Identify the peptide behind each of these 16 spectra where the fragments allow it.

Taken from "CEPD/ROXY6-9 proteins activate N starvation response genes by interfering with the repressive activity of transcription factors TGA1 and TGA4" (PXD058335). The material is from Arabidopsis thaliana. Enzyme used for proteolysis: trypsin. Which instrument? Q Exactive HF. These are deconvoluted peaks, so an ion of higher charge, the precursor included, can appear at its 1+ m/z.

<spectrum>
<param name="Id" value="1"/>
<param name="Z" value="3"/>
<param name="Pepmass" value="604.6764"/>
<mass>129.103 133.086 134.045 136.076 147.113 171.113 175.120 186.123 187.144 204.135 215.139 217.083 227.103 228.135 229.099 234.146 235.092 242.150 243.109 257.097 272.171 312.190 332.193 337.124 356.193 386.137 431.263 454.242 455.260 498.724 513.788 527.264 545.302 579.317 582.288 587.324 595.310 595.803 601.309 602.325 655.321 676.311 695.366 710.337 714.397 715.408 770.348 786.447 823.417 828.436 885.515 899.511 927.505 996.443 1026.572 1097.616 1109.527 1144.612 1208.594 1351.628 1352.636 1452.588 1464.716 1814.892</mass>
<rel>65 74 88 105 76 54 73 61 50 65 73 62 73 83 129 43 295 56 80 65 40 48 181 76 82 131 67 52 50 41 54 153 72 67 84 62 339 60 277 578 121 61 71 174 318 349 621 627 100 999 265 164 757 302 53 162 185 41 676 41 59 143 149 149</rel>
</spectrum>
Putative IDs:
1) RPAT(fo)FLNVVALGNVGAGK: 0.45
2) (fo)-RPATFLNVVALGNVGAGK: 0.25
3) another sequence or form: 0.30
The doubt is over which residue is modified.
Fragment annotation for the leading candidate: 129.103 is y1-H2O; 147.113 is y1; 171.113 is int. VA; 186.123 is y2-H2O; 204.135 is y2; 228.135 is int. LN; 242.150 is int. ALG; 332.193 is y4; 356.193 is int. ALGN; 431.263 is y5; 454.242 is b4; 513.788 is b9 2+; 545.302 is y6; 601.309 is b5; 602.325 is y7; 714.397 is b6; 715.408 is y8; 786.447 is y9; 828.436 is b7; 885.515 is y10; 899.511 is a8; 927.505 is b8; 1026.572 is b9; 1097.616 is b10

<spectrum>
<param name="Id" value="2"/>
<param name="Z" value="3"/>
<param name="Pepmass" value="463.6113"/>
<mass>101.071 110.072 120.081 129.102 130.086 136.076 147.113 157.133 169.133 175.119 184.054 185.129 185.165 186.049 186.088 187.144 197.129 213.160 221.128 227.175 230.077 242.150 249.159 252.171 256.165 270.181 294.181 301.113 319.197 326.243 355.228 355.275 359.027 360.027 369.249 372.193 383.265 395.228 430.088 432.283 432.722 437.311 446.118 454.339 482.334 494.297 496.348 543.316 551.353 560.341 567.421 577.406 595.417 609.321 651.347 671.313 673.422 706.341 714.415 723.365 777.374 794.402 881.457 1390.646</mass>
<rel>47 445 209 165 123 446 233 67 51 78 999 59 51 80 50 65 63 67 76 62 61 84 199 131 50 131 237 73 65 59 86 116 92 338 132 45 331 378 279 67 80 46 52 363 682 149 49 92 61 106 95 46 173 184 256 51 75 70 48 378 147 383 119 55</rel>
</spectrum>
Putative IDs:
1) (fo)-KLLVIANDVTFK: 0.80
2) K(fo)LLVIANDVTFK: 0.05
3) another sequence or form: 0.15
The doubt is over which residue is modified.
Fragment annotation for the leading candidate: 120.081 is F immonium; 129.102 is a1; 130.086 is y1-NH3; 147.113 is y1; 157.133 is int. IA-CO; 185.129 is int. IA; 185.165 is int. LV-CO; 186.088 is int. AN; 213.160 is int. LV; 227.175 is int. LL; 230.077 is int. ND; 252.171 is b2-H2O; 270.181 is b2; 294.181 is y2; 301.113 is int. AND; 326.243 is int. LLV; 383.265 is b3; 395.228 is y3; 454.339 is a4; 482.334 is b4; 494.297 is y4; 567.421 is a5; 577.406 is b5-H2O; 595.417 is b5; 609.321 is y5; 706.341 is y6-NH3; 723.365 is y6; 777.374 is y7-NH3; 794.402 is y7

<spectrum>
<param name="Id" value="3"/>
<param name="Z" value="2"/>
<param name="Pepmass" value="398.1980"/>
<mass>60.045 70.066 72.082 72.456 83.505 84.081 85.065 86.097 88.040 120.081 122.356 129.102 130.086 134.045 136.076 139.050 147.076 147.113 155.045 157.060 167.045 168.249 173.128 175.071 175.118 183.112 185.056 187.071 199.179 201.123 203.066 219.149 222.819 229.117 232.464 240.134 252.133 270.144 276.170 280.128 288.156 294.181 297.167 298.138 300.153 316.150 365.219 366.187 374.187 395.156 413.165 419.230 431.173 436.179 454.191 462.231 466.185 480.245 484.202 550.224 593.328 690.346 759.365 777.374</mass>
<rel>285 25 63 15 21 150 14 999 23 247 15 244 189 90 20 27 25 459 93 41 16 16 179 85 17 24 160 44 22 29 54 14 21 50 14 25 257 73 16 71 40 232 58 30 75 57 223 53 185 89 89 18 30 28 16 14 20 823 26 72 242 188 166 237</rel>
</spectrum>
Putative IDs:
1) (fo)-SSLDAFK: 0.35
2) SS(fo)LDAFK: 0.35
3) S(fo)SLDAFK: 0.15
The doubt is over which residue is modified.
Fragment annotation for the leading candidate: 60.045 is S immonium; 84.081 is K-NH3 immonium; 86.097 is L/I immonium; 88.040 is a1; 120.081 is F immonium; 129.102 is y1-H2O; 130.086 is y1-NH3; 147.113 is y1; 173.128 is int. SL-CO; 175.071 is a2; 183.112 is int. SL-H2O; 185.056 is b2-H2O; 187.071 is int. DA; 201.123 is int. SL; 203.066 is b2; 229.117 is int. LD; 276.170 is y2-H2O; 288.156 is a3; 294.181 is y2; 297.167 is y5 2+; 298.138 is b3-H2O; 300.153 is int. LDA; 316.150 is b3; 365.219 is y3; 413.165 is b4-H2O; 431.173 is b4; 462.231 is y4-H2O; 480.245 is y4; 484.202 is b5-H2O; 593.328 is y5

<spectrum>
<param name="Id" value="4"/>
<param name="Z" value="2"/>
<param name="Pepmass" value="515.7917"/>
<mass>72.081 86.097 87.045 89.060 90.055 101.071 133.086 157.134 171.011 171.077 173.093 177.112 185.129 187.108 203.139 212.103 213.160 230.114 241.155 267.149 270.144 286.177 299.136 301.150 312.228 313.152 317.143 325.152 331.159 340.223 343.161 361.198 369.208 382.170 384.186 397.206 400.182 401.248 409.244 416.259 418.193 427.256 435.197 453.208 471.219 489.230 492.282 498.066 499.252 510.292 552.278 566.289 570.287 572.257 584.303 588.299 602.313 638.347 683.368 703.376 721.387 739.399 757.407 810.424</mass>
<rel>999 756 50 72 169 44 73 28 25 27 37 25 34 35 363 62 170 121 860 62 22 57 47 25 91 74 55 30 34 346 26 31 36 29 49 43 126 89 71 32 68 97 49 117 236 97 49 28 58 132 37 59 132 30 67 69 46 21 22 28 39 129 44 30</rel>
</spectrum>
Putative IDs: not identified

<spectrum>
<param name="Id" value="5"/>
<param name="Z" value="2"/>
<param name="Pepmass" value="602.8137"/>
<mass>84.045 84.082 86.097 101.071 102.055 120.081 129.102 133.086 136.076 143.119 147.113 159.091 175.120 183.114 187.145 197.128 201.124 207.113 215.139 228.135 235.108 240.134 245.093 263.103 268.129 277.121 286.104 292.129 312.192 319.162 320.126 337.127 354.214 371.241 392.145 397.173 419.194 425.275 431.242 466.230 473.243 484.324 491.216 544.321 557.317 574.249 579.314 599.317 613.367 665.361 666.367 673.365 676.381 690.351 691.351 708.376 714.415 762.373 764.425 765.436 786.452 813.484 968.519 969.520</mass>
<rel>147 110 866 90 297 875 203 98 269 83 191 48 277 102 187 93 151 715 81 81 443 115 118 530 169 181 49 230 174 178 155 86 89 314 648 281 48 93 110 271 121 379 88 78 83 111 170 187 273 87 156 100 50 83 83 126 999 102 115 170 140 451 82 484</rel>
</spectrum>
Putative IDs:
1) (fo)-SFEVTELPVR: 0.80
2) S(fo)FEVTELPVR: 0.10
The doubt is over which residue is modified.
Fragment annotation for the leading candidate: 84.045 is E-H2O immonium; 86.097 is L/I immonium; 102.055 is E immonium; 120.081 is F immonium; 175.120 is y1; 183.114 is int. VT-H2O; 197.128 is int. PV; 201.124 is int. VT; 235.108 is a2; 245.093 is b2-H2O; 263.103 is b2; 277.121 is int. FE; 354.214 is y3-NH3; 371.241 is y3; 392.145 is b3; 484.324 is y4; 491.216 is b4; 574.249 is b5-H2O; 613.367 is y5; 714.415 is y6; 813.484 is y7

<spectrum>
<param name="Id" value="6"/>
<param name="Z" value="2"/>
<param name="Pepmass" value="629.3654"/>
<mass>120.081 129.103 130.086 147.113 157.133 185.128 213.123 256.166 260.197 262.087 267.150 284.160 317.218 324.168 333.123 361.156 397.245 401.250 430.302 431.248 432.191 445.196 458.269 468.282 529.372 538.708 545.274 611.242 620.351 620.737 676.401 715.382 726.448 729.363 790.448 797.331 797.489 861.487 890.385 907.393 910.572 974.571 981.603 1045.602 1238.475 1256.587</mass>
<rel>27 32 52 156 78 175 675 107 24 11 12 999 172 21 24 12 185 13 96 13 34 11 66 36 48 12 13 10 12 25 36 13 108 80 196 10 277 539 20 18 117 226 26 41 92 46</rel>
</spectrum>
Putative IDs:
1) (fo)-ALAIANM(ox)VLGLK: 0.85
2) another sequence or form: 0.15
Modified residues: formylation on the N-terminus and oxidation on M7; Elemental formula: C56H100N14O16S
Fragment annotation: 129.103 is y1-H2O; 130.086 is y1-NH3; 147.113 is y1; 185.128 is a2; 213.123 is b2; 256.166 is a3; 260.197 is y2; 262.087 is int. NM(ox); 284.160 is b3; 317.218 is y3; 333.123 is int. ANM(ox); 361.156 is int. NM(ox)V; 397.245 is b4; 430.302 is y4; 431.248 is y8 2+; 432.191 is int. ANM(ox)V; 468.282 is b5; 529.372 is y5; 676.401 is y6; 726.448 is y7-CH4SO; 729.363 is b7; 790.448 is y7; 797.489 is y8-CH4SO; 861.487 is y8; 910.572 is y9-CH4SO; 974.571 is y9; 981.603 is y10-CH4SO; 1045.602 is y10

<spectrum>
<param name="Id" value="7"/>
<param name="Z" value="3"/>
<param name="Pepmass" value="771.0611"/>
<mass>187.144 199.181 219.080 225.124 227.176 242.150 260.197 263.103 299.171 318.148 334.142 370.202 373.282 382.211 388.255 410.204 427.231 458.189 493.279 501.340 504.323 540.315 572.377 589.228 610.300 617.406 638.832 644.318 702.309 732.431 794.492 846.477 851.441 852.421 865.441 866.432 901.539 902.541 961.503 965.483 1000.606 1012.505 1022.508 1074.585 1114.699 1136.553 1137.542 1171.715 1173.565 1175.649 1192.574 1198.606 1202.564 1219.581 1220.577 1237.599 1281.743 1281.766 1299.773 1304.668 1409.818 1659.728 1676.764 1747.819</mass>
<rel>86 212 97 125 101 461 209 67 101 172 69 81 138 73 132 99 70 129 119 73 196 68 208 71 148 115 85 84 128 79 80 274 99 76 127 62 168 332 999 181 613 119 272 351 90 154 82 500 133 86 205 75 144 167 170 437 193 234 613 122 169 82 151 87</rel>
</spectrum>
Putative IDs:
1) IIT(fo)HPNFNGNTLDNDIMLIK: 0.85
2) another sequence or form: 0.15
Modified residues: formylation on T3; Elemental formula: C102H163N27O32S
Fragment annotation: 187.144 is y3 2+; 199.181 is a2; 227.176 is b2; 260.197 is y2; 373.282 is y3; 458.189 is int. LDND; 493.279 is b4; 504.323 is y4; 610.300 is b11-H2O 2+; 617.406 is y5; 732.431 is y6; 846.477 is y7; 851.441 is b7; 852.421 is y15-H2O 2+; 961.503 is y8; 965.483 is b8; 1022.508 is b9; 1074.585 is y9; 1136.553 is b10; 1175.649 is y10; 1219.581 is b11-H2O; 1220.577 is b11-NH3; 1237.599 is b11; 1676.764 is b15-H2O

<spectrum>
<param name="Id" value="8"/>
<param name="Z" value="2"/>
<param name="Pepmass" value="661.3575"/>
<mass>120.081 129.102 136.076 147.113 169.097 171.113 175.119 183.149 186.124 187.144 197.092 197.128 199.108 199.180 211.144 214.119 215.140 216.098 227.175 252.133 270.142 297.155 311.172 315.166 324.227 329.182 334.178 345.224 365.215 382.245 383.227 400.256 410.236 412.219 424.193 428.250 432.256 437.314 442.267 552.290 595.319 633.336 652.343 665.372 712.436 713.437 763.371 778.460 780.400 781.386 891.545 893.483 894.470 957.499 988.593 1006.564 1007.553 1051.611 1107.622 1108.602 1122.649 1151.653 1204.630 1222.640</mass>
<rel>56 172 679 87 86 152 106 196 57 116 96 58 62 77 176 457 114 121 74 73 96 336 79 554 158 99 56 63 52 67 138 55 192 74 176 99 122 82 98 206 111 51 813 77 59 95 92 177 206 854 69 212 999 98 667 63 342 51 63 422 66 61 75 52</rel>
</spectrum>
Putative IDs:
1) VNTLLQ(deam)GYSGIR: 0.98
Modified residues: deamidation on Q6; Elemental formula: C58H96N16O19
Fragment annotation: 136.076 is Y immonium; 171.113 is int. GI; 175.119 is y1; 186.124 is a2; 187.144 is int. TL-CO; 197.092 is b2-NH3; 197.128 is int. TL-H2O; 199.180 is int. LL-CO; 214.119 is b2; 215.140 is int. TL; 216.098 is int. NT; 227.175 is int. LL; 297.155 is b3-H2O; 311.172 is int. NTL-H2O; 315.166 is b3; 329.182 is int. NTL; 345.224 is y3; 400.256 is a4; 410.236 is b4-H2O; 428.250 is b4; 432.256 is y4; 442.267 is int. NTLL; 595.319 is y5; 652.343 is y6; 763.371 is y7-H2O; 781.386 is y7; 894.470 is y8; 1007.553 is y9; 1108.602 is y10; 1204.630 is y11-H2O; 1222.640 is y11

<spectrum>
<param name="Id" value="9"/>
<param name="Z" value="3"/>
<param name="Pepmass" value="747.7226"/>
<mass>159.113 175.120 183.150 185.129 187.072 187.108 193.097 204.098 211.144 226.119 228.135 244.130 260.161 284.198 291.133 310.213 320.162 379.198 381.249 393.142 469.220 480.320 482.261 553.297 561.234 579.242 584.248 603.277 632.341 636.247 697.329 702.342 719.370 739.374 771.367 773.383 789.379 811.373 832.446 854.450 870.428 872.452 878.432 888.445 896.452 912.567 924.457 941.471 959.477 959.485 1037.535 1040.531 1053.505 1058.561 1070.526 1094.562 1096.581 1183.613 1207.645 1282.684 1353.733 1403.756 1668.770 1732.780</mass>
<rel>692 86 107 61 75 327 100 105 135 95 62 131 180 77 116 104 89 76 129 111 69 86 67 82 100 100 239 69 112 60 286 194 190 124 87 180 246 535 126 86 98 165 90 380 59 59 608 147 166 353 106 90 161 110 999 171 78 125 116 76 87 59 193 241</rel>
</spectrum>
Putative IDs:
1) SVGYGDPLVAVLPSFHDINIQ: 0.99
Modified residues: none; Elemental formula: C103H157N25O31
Fragment annotation: 159.113 is a2; 183.150 is int. PL-CO; 187.108 is b2; 211.144 is int. PL; 226.119 is b3-H2O; 228.135 is int. IN; 244.130 is b3; 260.161 is y2; 284.198 is int. LVA; 310.213 is int. PLV; 320.162 is int. VGY; 381.249 is int. PLVA; 393.142 is int. GYGD; 469.220 is int. PSFH; 480.320 is int. PLVAV; 561.234 is b6-H2O; 579.242 is b6; 584.248 is int. PSFHD; 697.329 is int. PSFHDI; 739.374 is y6; 771.367 is b8-H2O; 789.379 is b8; 870.428 is b9-H2O; 888.445 is b9; 941.471 is b10-H2O; 959.485 is b10; 1040.531 is b11-H2O; 1053.505 is y9-NH3; 1058.561 is b11; 1070.526 is y9; 1183.613 is y10; 1282.684 is y11; 1353.733 is y12

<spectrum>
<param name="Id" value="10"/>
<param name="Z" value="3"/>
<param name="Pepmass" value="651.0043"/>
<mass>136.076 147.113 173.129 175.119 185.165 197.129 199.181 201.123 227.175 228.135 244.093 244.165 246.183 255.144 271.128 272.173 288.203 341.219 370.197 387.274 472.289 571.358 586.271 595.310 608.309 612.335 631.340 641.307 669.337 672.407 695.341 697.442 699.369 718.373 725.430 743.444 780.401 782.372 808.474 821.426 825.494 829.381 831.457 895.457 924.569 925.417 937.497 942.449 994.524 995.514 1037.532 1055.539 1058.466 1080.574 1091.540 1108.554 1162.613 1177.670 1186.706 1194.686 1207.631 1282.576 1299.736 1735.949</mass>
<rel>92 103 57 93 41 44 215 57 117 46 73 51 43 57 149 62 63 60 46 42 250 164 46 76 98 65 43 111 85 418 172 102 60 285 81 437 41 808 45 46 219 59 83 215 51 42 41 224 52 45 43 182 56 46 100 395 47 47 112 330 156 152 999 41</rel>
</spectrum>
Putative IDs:
1) LLNEAASENLISSSQM(ox)VK selected as M+1: 0.99
Modified residues: oxidation on M16; Elemental formula: C81H140N22O31S
Fragment annotation: 147.113 is y1; 199.181 is a2; 227.175 is b2; 246.183 is y2; 341.219 is b3; 595.310 is b6-NH3; 608.309 is y5; 612.335 is b6; 631.340 is y6-CH4SO; 695.341 is y6; 699.369 is b7; 718.373 is y7-CH4SO; 782.372 is y7; 831.457 is y8-CH4SO; 895.457 is y8; 942.449 is b9; 1037.532 is b10-H2O; 1055.539 is b10

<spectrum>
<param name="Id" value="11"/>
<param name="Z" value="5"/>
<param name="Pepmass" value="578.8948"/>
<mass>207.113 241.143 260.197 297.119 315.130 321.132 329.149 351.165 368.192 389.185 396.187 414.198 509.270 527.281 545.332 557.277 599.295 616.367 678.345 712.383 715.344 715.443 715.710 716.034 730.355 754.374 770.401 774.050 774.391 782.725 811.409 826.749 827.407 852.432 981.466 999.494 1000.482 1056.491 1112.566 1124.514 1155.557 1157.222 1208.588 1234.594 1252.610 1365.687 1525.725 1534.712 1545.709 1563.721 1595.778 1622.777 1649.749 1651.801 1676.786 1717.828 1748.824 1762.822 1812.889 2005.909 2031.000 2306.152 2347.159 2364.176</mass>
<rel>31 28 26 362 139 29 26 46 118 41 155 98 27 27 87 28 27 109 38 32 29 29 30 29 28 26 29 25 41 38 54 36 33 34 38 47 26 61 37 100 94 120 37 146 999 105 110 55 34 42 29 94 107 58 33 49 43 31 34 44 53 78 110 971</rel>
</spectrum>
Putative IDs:
1) EGQVIGYLHQLGTELPVTSDVAGEVLK plus a calcium ion in place of two protons (+37.947 Da), site not determined: 0.90
Fragment annotation: 260.197 is y2; 297.119 is b3-H2O; 315.130 is b3; 396.187 is b4-H2O; 414.198 is b4; 509.270 is b5-H2O; 527.281 is b5; 545.332 is y5; 616.367 is y6; 715.443 is y7; 754.374 is b14-H2O 2+; 811.409 is b15-NH3 2+; 1056.491 is y10; 1155.557 is y11; 1234.594 is y12-H2O; 1252.610 is y12; 1365.687 is y13; 1595.778 is y15; 2031.000 is y19; 2347.159 is y22-NH3; 2364.176 is y22

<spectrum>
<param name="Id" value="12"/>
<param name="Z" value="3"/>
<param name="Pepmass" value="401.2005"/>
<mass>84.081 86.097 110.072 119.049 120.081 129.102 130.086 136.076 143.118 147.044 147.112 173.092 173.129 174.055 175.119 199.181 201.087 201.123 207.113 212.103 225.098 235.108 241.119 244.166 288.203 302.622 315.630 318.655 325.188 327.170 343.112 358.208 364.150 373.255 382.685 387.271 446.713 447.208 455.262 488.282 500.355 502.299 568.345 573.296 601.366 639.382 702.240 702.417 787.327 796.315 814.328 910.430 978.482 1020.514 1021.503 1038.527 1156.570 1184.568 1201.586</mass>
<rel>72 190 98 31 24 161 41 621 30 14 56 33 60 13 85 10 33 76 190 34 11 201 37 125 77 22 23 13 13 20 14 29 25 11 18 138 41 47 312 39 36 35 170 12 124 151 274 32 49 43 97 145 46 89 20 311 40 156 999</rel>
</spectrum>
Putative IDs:
1) YKQEDIVLR with a calcium ion in place of two protons (+37.947 Da) (unlocalised): 0.90
Fragment annotation: 84.081 is K-NH3 immonium; 86.097 is L/I immonium; 136.076 is Y immonium; 175.119 is y1; 288.203 is y2; 318.655 is y5-NH3 2+; 327.170 is y5 2+; 343.112 is b5-NH3 2+; 382.685 is y6-H2O 2+; 387.271 is y3; 446.713 is y7-H2O 2+; 447.208 is y7-NH3 2+; 500.355 is y4; 702.240 is b5; 910.430 is y7; 1020.514 is y8-H2O; 1021.503 is y8-NH3; 1038.527 is y8; 1201.586 is p

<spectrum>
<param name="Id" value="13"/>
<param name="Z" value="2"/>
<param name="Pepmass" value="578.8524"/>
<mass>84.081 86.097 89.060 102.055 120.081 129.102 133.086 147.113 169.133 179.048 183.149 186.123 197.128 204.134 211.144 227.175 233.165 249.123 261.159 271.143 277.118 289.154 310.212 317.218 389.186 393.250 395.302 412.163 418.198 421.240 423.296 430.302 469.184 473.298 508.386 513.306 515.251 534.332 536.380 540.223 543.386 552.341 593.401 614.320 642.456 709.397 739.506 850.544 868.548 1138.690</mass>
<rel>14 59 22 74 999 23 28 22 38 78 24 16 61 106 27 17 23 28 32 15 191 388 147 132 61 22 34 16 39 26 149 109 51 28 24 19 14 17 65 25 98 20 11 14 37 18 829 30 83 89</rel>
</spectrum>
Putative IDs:
1) (fo)-IFEPVLLLGK: 0.80
2) another sequence or form: 0.20
Fragment annotation: 84.081 is K-NH3 immonium; 86.097 is L/I immonium; 102.055 is E immonium; 120.081 is F immonium; 129.102 is y1-H2O; 147.113 is y1; 169.133 is int. PV-CO; 186.123 is y2-H2O; 197.128 is int. PV; 204.134 is y2; 227.175 is int. LL; 249.123 is int. FE-CO; 261.159 is a2; 271.143 is b2-H2O; 277.118 is int. FE; 289.154 is b2; 310.212 is int. PVL; 317.218 is y3; 418.198 is b3; 423.296 is int. PVLL; 430.302 is y4; 515.251 is b4; 536.380 is int. PVLLL; 543.386 is y5; 593.401 is int. PVLLLG; 614.320 is b5; 642.456 is y6; 709.397 is b6-H2O; 739.506 is y7; 850.544 is y8-H2O; 868.548 is y8

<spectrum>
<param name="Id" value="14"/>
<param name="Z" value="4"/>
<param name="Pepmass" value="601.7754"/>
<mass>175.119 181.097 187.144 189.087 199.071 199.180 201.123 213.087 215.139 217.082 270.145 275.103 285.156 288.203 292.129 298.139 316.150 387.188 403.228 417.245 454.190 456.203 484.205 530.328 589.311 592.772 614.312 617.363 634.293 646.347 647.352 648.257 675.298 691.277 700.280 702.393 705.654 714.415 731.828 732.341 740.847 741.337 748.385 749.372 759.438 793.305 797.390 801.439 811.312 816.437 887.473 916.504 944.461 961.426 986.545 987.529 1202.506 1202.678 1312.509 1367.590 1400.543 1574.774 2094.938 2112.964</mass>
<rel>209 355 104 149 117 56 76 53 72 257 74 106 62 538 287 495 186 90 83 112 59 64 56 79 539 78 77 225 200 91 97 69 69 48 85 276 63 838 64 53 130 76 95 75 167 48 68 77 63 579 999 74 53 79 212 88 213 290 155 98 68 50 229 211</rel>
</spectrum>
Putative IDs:
1) YQPDGSYLIEEGNDSPSLELR and a sodium ion in place of a proton (+21.982 Da), position not fixed by the fragments: 0.90
Fragment annotation: 175.119 is y1; 275.103 is b2-NH3; 288.203 is y2; 292.129 is b2; 417.245 is y3; 530.328 is y4; 617.363 is y5; 648.257 is b6; 675.298 is y12-H2O 2+; 714.415 is y6; 732.341 is y13-NH3 2+; 740.847 is y13 2+; 793.305 is b7-H2O; 797.390 is y14 2+; 801.439 is y7; 1367.590 is y12; 2094.938 is y19-H2O; 2112.964 is y19

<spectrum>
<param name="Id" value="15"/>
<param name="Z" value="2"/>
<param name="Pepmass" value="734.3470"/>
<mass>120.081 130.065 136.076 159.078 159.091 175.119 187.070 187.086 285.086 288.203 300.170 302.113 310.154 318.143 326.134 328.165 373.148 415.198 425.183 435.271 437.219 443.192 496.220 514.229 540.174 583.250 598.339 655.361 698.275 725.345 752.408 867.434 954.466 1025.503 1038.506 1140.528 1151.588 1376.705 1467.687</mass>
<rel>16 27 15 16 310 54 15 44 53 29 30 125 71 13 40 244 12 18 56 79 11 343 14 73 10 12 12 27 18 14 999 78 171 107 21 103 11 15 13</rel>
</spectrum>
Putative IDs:
1) (fo)-IWDASDPGYFLR: 0.75
2) another sequence or form: 0.25
Fragment annotation: 120.081 is F immonium; 136.076 is Y immonium; 159.078 is int. AS; 159.091 is W immonium; 175.119 is y1; 187.070 is int. DA; 288.203 is y2; 300.170 is a2; 302.113 is int. WD; 310.154 is b2-H2O; 318.143 is int. PGY; 328.165 is b2; 373.148 is int. WDA; 415.198 is a3; 425.183 is b3-H2O; 435.271 is y3; 443.192 is b3; 496.220 is b4-H2O; 514.229 is b4; 583.250 is b5-H2O; 598.339 is y4; 655.361 is y5; 698.275 is b6-H2O; 725.345 is p-H2O 2+; 752.408 is y6; 867.434 is y7; 954.466 is y8; 1025.503 is y9; 1140.528 is y10; 1467.687 is p

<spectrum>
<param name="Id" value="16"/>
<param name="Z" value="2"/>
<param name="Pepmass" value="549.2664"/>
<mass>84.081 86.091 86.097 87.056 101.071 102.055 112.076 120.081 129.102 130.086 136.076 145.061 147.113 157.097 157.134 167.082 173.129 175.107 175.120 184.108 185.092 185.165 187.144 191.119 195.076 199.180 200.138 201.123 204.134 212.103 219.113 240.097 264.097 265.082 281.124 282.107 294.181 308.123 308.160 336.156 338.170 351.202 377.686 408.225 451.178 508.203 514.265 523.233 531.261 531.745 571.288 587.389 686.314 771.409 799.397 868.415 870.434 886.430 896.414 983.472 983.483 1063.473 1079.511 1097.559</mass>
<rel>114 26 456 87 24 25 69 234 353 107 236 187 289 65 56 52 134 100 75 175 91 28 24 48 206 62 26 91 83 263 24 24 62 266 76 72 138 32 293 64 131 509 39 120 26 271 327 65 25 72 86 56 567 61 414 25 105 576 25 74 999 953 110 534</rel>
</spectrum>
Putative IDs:
1) NPSLD(cam)YGFK: 0.75
2) another sequence or form: 0.25
Fragment annotation: 84.081 is K-NH3 immonium; 86.097 is L/I immonium; 87.056 is a1; 120.081 is F immonium; 129.102 is y1-H2O; 130.086 is y1-NH3; 136.076 is Y immonium; 147.113 is y1; 157.097 is int. PS-CO; 167.082 is int. PS-H2O; 173.129 is int. SL-CO; 184.108 is a2; 185.092 is int. PS; 195.076 is b2-NH3; 201.123 is int. SL; 212.103 is b2; 281.124 is b3-H2O; 282.107 is b3-NH3; 294.181 is y2; 351.202 is y3; 514.265 is y4; 686.314 is y5; 799.397 is y6; 868.415 is y7-H2O; 886.430 is y7; 983.483 is y8